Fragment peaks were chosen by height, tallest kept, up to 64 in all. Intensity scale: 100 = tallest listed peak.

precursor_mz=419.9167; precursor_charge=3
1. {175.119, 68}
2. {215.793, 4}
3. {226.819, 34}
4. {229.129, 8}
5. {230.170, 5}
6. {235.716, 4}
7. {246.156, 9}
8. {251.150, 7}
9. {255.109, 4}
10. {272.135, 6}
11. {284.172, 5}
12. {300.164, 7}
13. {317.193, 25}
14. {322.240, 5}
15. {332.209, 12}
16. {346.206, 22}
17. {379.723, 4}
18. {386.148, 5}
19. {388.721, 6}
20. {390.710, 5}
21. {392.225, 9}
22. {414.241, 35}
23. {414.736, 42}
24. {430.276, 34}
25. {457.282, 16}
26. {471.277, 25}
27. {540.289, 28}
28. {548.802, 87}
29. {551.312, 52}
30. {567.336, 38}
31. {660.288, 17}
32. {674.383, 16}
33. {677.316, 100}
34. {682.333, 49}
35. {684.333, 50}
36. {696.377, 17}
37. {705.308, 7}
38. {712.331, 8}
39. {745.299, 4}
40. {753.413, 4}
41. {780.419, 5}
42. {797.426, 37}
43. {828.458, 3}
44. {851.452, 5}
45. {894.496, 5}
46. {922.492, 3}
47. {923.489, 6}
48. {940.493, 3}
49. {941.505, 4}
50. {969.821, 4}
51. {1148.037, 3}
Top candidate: [TMTpro]-RTEHLAAR
P(correct): 0.99
PTMs: a TMTpro tag on the N-terminus | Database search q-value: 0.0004 | Source protein: NOL1/NOP2/Sun domain family member 4 (Bd1019, Q6MP46) | Measured neutral mass: 1256.728 Da | Stretches of unproven order: none
Peak annotations: {"y1": 175.119, "y2": 246.156, "y3": 317.193, "y4": 430.276, "y5": 567.336, "y5^2": 284.172, "y6": 696.377, "y7": 797.426, "b3^2": 346.206, "b4": 828.458, "b4^2": 414.736, "b5^2": 471.277, "y2-NH3": 229.129, "y3-NH3": 300.164, "b3-NH3": 674.383, "precursor-NH3^3": 414.241, "int HL": 251.150}

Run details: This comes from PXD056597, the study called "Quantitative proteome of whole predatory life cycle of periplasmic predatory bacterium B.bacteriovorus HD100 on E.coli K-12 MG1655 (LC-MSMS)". The sample derives from Bdellovibrio bacteriovorus HD100. Conditions of this sample: strain: HD100 and K-12 MG1655; material: cell pellet; genotype: wild type; medium: Ca/HEPES buffer. Peptides were produced with trypsin as the protease. Acquisition instrument: Orbitrap Fusion Lumos.